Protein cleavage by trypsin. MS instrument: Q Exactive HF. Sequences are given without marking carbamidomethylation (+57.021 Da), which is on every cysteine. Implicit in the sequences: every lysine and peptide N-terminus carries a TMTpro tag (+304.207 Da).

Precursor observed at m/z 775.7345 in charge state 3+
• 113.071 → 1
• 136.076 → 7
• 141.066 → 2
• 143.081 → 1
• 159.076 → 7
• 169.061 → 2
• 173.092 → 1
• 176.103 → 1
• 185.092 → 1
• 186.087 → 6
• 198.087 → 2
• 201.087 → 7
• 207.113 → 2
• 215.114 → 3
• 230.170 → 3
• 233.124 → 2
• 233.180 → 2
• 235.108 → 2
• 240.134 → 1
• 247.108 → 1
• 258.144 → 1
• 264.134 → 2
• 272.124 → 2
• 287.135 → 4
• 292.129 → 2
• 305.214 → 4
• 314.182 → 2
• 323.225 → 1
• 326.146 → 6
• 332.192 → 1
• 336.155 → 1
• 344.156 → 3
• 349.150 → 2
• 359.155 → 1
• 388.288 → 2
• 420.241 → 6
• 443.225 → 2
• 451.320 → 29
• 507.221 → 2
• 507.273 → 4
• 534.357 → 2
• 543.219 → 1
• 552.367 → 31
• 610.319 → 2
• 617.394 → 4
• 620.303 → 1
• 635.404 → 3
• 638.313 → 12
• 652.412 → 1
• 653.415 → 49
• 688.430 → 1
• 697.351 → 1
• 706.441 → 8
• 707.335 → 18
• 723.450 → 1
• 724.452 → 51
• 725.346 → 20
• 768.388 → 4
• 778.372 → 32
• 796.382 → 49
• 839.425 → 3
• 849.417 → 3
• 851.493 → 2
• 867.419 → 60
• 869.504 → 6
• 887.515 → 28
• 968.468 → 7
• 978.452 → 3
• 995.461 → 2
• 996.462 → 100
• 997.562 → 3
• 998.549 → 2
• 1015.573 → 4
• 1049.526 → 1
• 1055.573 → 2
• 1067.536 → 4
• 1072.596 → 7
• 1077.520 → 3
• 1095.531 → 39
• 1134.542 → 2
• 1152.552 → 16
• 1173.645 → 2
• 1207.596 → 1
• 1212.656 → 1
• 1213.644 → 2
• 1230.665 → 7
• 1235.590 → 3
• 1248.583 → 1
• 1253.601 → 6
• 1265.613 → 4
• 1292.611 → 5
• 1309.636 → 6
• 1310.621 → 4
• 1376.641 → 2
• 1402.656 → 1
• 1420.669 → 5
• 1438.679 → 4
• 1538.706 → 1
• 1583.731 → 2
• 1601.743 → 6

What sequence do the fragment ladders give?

The neutral mass of the precursor (m/z 775.7345, 3+) is 2324.182 Da.

y ions, from the C-terminus, starting at water plus a proton (19.018):
y1 451.320: +432.302 = K(+304.21)
y2 552.367: +101.047 = T
y3 653.415: +101.048 = T
y4 724.452: +71.037 = A
y5 887.515: +163.063 = Y
y6 1015.573: +128.058 = Q
y7 1072.596: +57.023 = G
y8 1173.645: +101.049 = T
y9 1230.665: +57.020 = G
The last y ion falls 1094.52 short of MH+, which corresponds to residues left unassigned

Here is the b series, read from the N-terminus and starting from a proton (1.007):
b1 420.241: +419.234 = D with the terminal +304.21
b2 507.273: +87.032 = S
b3 638.313: +131.040 = M
b4 725.346: +87.033 = S
b5 796.382: +71.036 = A
b6 867.419: +71.037 = A
b7 996.462: +129.043 = E
b8 1095.531: +99.069 = V
b9 1152.552: +57.021 = G
b10 1253.601: +101.049 = T
b11 1310.621: +57.020 = G
b12 1438.679: +128.058 = Q
b13 1601.743: +163.064 = Y

The match is the peptide DSMSAAEVGTGQYATTK. Its calculated mass is 2324.182 Da.

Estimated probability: 0.99
Matched peaks: Y immonium 136.076 | internal SA-H2O 141.066 | internal AA 143.081 | internal SA 159.076 | internal AT 173.092 | internal GQ 186.087 | internal AE 201.087 | internal YA-CO 207.113 | internal YA 235.108 | internal VGT-H2O 240.134 | internal VGT 258.144 | internal QY-CO 264.134 | internal AAE 272.124 | internal TGQ 287.135 | internal QY 292.129 | whole tag 305.214 | internal YAT 336.155 | internal GTGQ 344.156 | internal GQY 349.150 | internal SAAE 359.155 | b1 420.241 | y1 451.320 | b2 507.273 | y2-H2O 534.357 | y2 552.367 | a3 610.319 | b3-H2O 620.303 | y3-H2O 635.404 | b3 638.313 | y3 653.415 | a4 697.351 | y4-H2O 706.441 | b4-H2O 707.335 | y4 724.452 | b4 725.346 | a5 768.388 | b5-H2O 778.372 | b5 796.382 | a6 839.425 | b6-H2O 849.417 | b6 867.419 | y5-H2O 869.504 | y5 887.515 | a7 968.468 | b7-H2O 978.452 | b7 996.462 | y6-H2O 997.562 | y6-NH3 998.549 | y6 1015.573 | y7-NH3 1055.573 | a8 1067.536 | y7 1072.596 | b8-H2O 1077.520 | b8 1095.531 | b9-H2O 1134.542 | b9 1152.552 | y8 1173.645 | y9-H2O 1212.656 | y9-NH3 1213.644 | y9 1230.665 | b10-H2O 1235.590 | b10 1253.601 | b11-H2O 1292.611 | b11 1310.621 | b12-H2O 1420.669 | b12 1438.679 | b13-H2O 1583.731 | b13 1601.743